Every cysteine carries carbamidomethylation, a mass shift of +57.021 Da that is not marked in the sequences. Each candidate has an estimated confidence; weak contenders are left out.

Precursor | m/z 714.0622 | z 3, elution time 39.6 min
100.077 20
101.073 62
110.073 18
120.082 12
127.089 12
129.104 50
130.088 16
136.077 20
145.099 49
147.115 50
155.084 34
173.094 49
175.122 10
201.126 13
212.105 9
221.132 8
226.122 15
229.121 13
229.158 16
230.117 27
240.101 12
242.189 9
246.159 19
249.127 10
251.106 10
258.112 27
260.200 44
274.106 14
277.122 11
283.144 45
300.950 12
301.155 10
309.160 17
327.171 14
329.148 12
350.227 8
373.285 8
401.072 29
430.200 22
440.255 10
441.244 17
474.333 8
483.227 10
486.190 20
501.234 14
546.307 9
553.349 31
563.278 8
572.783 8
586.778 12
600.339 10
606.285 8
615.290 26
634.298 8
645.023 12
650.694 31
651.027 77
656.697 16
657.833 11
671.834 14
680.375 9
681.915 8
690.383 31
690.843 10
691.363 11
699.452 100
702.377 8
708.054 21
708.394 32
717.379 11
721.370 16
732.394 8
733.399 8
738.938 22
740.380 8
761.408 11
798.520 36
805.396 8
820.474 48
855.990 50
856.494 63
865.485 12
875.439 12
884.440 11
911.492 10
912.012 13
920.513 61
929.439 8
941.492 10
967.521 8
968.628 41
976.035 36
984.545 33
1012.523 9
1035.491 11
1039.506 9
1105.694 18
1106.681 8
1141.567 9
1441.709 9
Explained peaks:
147.115	y1
260.200	y2
373.285	y3
474.333	y4
699.452	y6
350.227	y6(2+)
798.520	y7
968.628	y9
1105.694	y10
553.349	y10(2+)
681.915	y12(2+)
738.938	y13(2+)
820.474	y14(2+)
855.990	y15(2+)
920.513	y16(2+)
984.545	y17(2+)
656.697	y17(3+)
690.383	y18(3+)
173.094	b2
301.155	b3
430.200	b4
501.234	b5
1035.491	b9
586.778	b10(2+)
615.290	b11(2+)
671.834	b12(2+)
1441.709	b13
721.370	b13(2+)
884.440	b16(2+)
129.104	y1-18
130.088	y1-17
242.189	y2-18
229.158	y4-17(2+)
912.012	y16-17(2+)
976.035	y17-17(2+)
155.084	b2-18
283.144	b3-18
483.227	b5-18
606.285	b11-18(2+)
875.439	b16-18(2+)
145.099	a2
708.054	parent-18(3+)
708.394	parent-17(3+)
212.105	int(TQ-18)
226.122	int(PQ)
230.117	int(TQ)
240.101	int(QE-18)
258.112	int(QE)
309.160	int(PQT-18)
327.171	int(PQT)
329.148	int(QEA)
440.255	int(PQTI)
101.073	Imm-Q
110.073	Imm-H
136.077	Imm-Y
856.494	y15(2+) 13C
First choice: ATQEAYNKEHGIVPQTIIK
Certainty: very high
PTMs: none; Formula: C95H154N26O30; Explained intensity: 72%; Organism: Carnobacterium maltaromaticum

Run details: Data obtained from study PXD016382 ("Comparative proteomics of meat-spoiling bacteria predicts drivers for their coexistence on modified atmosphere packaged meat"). Experimental condition: material: bacterial cells; medium: meat simulation medium; time: exponential growth phase. The sample was digested using trypsin. Instrument and fragmentation method: Q Exactive HF-X, HCD.